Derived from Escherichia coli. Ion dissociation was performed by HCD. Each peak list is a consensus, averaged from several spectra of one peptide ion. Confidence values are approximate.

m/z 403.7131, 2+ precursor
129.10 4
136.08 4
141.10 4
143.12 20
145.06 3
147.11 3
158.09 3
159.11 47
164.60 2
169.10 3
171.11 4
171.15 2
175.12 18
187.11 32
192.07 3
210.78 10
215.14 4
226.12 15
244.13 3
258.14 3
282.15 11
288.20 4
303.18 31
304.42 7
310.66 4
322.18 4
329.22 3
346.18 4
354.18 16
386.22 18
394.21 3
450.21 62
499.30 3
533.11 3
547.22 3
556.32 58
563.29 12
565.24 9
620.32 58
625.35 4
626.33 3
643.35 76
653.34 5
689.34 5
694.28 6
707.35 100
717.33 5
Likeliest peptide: VSGIM[Oxidation]GAR
Confidence: near certain, 99%
Monoisotopic mass: 805.4116 Da; Protein match: RNA polymerase-associated protein RapA (rapA, P60240); Species: Escherichia coli; Stretches of unproven order: G6-A7
Annotated peaks: y1 = 175.12 | y3 = 303.18 | y4 = 450.21 | y5 = 563.29 | y5++ = 282.15 | y6 = 620.32 | y6++ = 310.66 | y7 = 707.35 | y7++ = 354.18 | b2 = 187.11 | b3 = 244.13 | y1-NH3 = 158.09 | y4-CH4SO = 386.22 | y5-CH4SO = 499.30 | y6-CH4SO = 556.32 | y7-CH4SO = 643.35 | y7-H2O = 689.34 | y7-CH4SO++ = 322.18 | b2-H2O = 169.10 | b3-H2O = 226.12 | a2 = 159.11 | int. GI-CO = 143.12 | int. SG = 145.06 | int. GI = 171.11 | int. SGI = 258.14